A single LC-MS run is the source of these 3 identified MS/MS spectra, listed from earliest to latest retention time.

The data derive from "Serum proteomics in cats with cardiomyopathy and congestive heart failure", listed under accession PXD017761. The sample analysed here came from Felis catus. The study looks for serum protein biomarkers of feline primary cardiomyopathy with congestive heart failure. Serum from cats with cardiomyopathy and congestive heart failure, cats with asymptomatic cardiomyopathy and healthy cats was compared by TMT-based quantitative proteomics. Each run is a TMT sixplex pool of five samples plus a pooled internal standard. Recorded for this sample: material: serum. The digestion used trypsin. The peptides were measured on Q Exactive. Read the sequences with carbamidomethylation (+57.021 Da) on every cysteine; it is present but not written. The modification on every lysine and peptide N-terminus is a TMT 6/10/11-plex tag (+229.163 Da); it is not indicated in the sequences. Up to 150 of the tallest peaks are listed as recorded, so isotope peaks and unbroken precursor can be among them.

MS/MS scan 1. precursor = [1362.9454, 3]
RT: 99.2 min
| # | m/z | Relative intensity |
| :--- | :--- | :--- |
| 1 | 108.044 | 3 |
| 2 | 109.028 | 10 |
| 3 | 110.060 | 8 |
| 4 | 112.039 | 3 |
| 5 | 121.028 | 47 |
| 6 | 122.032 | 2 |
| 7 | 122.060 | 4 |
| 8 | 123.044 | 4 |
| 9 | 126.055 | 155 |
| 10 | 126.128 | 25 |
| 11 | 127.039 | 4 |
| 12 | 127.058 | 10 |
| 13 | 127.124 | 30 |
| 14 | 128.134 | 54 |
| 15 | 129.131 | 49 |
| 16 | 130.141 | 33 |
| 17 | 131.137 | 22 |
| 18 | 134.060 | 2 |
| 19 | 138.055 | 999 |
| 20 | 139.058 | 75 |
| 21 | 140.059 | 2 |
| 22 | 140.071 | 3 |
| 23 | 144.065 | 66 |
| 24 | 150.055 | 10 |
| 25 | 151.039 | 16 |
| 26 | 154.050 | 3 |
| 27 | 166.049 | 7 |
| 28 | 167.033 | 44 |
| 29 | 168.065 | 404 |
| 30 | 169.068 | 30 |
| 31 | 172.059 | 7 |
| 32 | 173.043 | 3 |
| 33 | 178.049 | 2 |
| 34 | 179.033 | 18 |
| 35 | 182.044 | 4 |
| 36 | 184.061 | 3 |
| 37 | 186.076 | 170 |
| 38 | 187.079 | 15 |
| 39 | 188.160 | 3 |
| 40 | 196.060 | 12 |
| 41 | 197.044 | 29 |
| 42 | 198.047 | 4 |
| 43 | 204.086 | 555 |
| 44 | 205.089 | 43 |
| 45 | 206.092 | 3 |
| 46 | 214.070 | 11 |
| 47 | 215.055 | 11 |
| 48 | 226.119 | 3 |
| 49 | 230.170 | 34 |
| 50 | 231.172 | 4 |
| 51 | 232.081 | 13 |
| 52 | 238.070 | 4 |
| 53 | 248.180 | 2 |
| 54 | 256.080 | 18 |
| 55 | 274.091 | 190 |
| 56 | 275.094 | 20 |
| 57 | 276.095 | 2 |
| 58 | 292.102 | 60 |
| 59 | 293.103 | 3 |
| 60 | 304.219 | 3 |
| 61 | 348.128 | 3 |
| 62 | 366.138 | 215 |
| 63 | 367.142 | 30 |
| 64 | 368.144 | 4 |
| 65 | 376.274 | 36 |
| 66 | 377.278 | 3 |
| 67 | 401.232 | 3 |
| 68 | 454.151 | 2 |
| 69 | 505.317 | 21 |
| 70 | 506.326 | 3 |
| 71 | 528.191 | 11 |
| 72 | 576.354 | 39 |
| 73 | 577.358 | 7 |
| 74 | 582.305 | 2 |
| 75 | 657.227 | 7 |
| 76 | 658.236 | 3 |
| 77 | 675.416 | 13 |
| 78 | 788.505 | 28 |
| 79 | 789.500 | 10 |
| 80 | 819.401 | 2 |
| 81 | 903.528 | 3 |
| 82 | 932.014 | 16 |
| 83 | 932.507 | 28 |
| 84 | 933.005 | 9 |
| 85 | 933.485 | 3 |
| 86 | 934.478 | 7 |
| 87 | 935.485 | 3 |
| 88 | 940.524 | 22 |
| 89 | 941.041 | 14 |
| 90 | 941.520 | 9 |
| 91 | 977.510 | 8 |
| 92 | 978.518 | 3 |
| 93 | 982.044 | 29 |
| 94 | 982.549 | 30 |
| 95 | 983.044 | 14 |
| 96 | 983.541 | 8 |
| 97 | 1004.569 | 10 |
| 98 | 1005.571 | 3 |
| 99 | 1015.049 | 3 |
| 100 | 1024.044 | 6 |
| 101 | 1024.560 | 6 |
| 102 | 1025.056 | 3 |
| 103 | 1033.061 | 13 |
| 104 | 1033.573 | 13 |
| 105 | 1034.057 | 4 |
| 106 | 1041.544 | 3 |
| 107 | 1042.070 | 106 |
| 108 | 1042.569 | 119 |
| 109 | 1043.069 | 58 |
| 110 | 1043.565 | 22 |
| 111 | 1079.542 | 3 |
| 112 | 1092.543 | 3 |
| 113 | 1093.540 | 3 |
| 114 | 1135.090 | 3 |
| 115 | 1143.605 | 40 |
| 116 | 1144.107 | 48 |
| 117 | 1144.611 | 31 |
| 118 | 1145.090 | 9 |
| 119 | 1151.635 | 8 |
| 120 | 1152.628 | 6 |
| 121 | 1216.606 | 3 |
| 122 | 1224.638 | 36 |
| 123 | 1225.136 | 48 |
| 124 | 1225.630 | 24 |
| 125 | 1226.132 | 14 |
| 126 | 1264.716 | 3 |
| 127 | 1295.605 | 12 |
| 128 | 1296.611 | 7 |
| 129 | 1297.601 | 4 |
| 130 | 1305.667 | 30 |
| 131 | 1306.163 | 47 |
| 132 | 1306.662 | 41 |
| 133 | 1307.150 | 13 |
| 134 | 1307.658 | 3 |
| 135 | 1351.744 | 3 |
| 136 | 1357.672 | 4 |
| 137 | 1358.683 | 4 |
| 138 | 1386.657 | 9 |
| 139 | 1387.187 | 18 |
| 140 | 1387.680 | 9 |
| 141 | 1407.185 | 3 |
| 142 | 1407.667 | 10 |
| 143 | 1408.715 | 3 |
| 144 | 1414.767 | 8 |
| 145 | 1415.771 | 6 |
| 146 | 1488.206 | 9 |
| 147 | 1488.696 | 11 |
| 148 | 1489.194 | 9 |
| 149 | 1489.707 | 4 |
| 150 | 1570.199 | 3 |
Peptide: GN[Glycan:HexNAc4Hex5NeuAc2]QSLFTDLVAEK selected as M+2
Certainty: 0.90
Assigned peaks:
126.13: reporter
127.12: reporter
128.13: reporter
129.13: reporter
130.14: reporter
131.14: reporter
138.06: ox HexNAc fragment
139.06: ox HexNAc fragment iso1
144.07: ox HexNAc fragment
168.07: ox HexNAc-2H2O
169.07: ox HexNAc-2H2O iso1
186.08: ox HexNAc-H2O
187.08: ox HexNAc-H2O iso1
204.09: ox HexNAc
205.09: ox HexNAc iso1
206.09: ox HexNAc iso2
230.17: intact tag
231.17: intact tag iso1
274.09: ox NeuAc-H2O
275.09: ox NeuAc-H2O iso1
276.10: ox NeuAc-H2O iso2
292.10: ox NeuAc
293.10: ox NeuAc iso1
366.14: ox HexHexNAc
367.14: ox HexHexNAc iso1
368.14: ox HexHexNAc iso2
376.27: y1
377.28: y1 iso1
505.32: y2
528.19: ox Hex2HexNAc
576.35: y3
577.36: y3 iso1
675.42: y4
788.51: y5
940.52: Y0^2
1042.07: Y1^2
1042.57: Y1^2 iso1
1043.07: Y1^2 iso2
1043.57: Y1^2 iso3
1143.61: Y2^2
1144.11: Y2^2 iso1
1144.61: Y2^2 iso2
1224.64: Y3^2
1225.14: Y3^2 iso1
1225.63: Y3^2 iso2
1226.13: Y3^2 iso3
1305.67: Y4^2
1306.16: Y4^2 iso1
1306.66: Y4^2 iso2

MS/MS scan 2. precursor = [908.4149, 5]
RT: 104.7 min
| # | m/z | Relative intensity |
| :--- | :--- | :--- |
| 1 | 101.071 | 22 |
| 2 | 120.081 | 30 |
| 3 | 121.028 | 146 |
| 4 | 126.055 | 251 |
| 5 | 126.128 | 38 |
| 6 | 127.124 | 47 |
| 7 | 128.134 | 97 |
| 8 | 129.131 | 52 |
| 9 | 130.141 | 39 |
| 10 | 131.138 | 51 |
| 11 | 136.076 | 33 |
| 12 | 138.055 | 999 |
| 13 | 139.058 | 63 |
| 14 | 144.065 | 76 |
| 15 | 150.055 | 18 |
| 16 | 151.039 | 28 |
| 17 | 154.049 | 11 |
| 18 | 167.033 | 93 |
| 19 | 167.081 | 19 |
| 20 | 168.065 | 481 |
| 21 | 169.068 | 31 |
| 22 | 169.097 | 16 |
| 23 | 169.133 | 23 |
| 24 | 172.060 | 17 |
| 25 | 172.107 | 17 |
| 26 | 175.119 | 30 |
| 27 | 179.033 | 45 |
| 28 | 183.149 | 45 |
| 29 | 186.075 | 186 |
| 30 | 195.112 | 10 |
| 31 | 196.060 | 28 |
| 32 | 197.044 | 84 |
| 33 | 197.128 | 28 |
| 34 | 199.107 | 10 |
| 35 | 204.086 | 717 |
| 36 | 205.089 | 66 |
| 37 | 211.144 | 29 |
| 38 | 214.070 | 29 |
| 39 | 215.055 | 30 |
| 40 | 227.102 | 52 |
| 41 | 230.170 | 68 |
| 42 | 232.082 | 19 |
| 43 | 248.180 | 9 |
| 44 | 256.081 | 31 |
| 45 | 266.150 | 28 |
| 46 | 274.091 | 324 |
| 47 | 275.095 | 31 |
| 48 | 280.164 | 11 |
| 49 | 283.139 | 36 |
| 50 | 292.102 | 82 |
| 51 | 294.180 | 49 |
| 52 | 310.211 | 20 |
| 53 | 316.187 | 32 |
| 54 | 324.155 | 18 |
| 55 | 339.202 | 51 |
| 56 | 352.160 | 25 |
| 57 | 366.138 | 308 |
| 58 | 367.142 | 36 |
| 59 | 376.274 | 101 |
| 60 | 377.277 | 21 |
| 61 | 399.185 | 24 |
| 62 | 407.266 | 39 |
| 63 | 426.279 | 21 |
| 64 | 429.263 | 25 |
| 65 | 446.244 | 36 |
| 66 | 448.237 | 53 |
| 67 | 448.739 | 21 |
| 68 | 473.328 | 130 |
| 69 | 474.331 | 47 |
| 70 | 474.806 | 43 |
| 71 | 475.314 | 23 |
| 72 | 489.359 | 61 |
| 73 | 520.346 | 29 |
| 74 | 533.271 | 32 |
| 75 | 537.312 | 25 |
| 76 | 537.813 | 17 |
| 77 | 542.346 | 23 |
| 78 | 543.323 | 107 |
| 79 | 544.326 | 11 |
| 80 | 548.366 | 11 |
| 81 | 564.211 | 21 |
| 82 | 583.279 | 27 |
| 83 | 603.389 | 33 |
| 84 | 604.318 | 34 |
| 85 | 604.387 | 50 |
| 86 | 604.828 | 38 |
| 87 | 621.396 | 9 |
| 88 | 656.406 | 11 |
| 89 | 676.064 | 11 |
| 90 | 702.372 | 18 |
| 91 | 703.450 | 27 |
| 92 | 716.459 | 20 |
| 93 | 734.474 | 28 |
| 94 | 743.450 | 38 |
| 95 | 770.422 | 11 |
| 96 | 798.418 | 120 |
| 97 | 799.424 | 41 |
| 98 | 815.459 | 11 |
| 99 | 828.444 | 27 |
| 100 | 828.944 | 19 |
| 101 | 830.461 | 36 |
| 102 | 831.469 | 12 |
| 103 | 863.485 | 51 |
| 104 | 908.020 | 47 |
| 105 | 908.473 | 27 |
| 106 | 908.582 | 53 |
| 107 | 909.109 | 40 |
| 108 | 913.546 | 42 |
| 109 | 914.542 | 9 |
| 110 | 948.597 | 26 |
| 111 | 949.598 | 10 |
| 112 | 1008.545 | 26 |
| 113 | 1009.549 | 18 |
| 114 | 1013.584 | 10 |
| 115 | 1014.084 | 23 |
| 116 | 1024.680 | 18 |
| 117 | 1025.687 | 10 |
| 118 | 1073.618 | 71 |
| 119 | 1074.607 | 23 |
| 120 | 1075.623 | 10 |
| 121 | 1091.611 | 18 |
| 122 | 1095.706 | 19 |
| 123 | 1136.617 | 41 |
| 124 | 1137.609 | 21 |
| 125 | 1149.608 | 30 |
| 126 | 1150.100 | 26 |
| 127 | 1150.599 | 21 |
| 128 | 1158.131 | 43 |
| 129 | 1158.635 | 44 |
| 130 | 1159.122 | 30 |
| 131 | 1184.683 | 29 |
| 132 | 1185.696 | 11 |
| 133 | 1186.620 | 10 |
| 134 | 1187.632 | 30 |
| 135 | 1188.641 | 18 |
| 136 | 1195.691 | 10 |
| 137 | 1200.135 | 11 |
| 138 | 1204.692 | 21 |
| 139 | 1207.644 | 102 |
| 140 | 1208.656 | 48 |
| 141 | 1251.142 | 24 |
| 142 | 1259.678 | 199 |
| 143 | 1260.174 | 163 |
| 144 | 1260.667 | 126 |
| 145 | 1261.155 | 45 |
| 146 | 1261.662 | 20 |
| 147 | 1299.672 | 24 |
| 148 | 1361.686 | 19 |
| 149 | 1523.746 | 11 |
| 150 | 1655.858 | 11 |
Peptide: AGALCLSNDTGLGLSLPASLR carrying about 2223 Da of N-glycan of unsettled composition
Certainty: 0.90
Assigned peaks:
126.13: reporter
127.12: reporter
128.13: reporter
129.13: reporter
130.14: reporter
131.14: reporter
138.06: ox HexNAc fragment
139.06: ox HexNAc fragment iso1
144.07: ox HexNAc fragment
168.07: ox HexNAc-2H2O
169.07: ox HexNAc-2H2O iso1
169.10: internal PA
175.12: y1
183.15: internal LP-CO
186.08: ox HexNAc-H2O
204.09: ox HexNAc
205.09: ox HexNAc iso1
211.14: internal LP
230.17: intact tag
366.14: ox HexHexNAc
367.14: ox HexHexNAc iso1
429.26: b3
542.35: b4
543.32: y5
544.33: y5 iso1
656.41: y6
702.37: b5
743.45: y7
815.46: b6
913.55: y9
914.54: y9 iso1
1158.13: Y0^2
1158.64: Y0^2 iso1
1184.68: y12
1185.70: y12 iso1
1259.68: Y1^2
1260.17: Y1^2 iso1
1260.67: Y1^2 iso2

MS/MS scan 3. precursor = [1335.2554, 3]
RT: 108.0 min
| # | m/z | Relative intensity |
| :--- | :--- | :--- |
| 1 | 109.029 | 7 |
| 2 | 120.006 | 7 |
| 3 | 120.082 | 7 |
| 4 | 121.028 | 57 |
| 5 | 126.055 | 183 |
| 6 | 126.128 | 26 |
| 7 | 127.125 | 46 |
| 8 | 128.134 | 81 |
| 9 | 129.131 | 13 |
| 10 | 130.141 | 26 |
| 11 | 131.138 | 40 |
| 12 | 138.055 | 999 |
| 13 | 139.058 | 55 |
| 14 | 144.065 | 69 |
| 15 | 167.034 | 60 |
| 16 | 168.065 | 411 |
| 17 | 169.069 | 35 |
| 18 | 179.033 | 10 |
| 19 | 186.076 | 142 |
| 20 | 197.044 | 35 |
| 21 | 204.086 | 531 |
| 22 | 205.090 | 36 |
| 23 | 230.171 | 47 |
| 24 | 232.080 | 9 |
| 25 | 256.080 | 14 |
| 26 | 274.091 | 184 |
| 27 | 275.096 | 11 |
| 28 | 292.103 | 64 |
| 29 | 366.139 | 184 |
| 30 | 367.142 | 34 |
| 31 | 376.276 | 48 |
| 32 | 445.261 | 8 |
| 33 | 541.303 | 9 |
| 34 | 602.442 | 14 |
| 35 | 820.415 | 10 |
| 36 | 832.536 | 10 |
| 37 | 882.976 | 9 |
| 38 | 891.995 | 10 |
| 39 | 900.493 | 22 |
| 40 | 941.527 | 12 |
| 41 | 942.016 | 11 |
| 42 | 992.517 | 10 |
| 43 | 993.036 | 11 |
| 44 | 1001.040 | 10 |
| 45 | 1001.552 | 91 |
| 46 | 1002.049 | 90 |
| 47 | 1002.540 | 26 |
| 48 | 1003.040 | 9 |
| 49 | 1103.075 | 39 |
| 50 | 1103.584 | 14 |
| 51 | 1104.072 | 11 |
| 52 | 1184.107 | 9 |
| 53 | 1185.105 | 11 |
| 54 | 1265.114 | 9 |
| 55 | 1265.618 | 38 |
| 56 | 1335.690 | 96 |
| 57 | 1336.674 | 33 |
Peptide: NTNFNFTELLK plus an N-glycan near 2205 Da; its composition is open
Certainty: 0.90
Assigned peaks:
126.13: reporter
127.13: reporter
128.13: reporter
129.13: reporter
130.14: reporter
131.14: reporter
138.06: ox HexNAc fragment
139.06: ox HexNAc fragment iso1
144.07: ox HexNAc fragment
168.07: ox HexNAc-2H2O
169.07: ox HexNAc-2H2O iso1
186.08: ox HexNAc-H2O
204.09: ox HexNAc
205.09: ox HexNAc iso1
230.17: intact tag
274.09: ox NeuAc-H2O
275.10: ox NeuAc-H2O iso1
292.10: ox NeuAc
366.14: ox HexHexNAc
367.14: ox HexHexNAc iso1
376.28: y1
602.44: y3
1001.55: Y1^2
1002.05: Y1^2 iso1
1103.08: Y2^2
1103.58: Y2^2 iso1